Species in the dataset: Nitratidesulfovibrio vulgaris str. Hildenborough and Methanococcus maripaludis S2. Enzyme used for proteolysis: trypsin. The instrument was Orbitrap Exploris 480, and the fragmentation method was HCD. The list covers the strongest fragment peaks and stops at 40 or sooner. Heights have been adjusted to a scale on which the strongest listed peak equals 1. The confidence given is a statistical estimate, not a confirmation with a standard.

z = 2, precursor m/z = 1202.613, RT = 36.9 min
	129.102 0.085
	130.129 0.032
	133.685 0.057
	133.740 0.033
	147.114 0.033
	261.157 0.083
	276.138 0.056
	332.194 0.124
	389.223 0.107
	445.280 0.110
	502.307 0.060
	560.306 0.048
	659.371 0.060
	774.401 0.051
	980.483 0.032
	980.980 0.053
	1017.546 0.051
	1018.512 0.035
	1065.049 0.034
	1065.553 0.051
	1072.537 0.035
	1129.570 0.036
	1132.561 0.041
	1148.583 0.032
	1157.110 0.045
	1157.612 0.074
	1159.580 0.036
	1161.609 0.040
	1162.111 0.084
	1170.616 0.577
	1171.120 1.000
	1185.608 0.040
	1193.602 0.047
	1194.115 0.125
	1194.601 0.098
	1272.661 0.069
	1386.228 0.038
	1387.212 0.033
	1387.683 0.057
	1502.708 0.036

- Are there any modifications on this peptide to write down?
  Yes, the following: oxidation on M1.

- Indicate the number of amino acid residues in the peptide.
  21 residues long.

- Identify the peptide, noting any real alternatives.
  1. M[Oxidation]KLITWLDDLRNDDVDIAGGK, 99%

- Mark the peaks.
  147.114,y1
261.157,y3
332.194,y4
445.280,y5
560.306,y6
659.371,y7
774.401,y8
1159.580,y11
1272.661,y12
1387.683,y13
1502.708,y14
1065.049,y19 2+
276.138,b2
389.223,b3
502.307,b4
1017.546,b8
1132.561,b9
980.483,b16 2+
1072.537,b18 2+
1129.570,b20 2+
129.102,y1-H2O
1170.616,precursor-CH4SO 2+
1193.602,precursor-H2O 2+
1194.115,precursor-NH3 2+
980.980,b16 2+ isotope
1065.553,y19 2+ isotope
1171.120,precursor-CH4SO 2+ isotope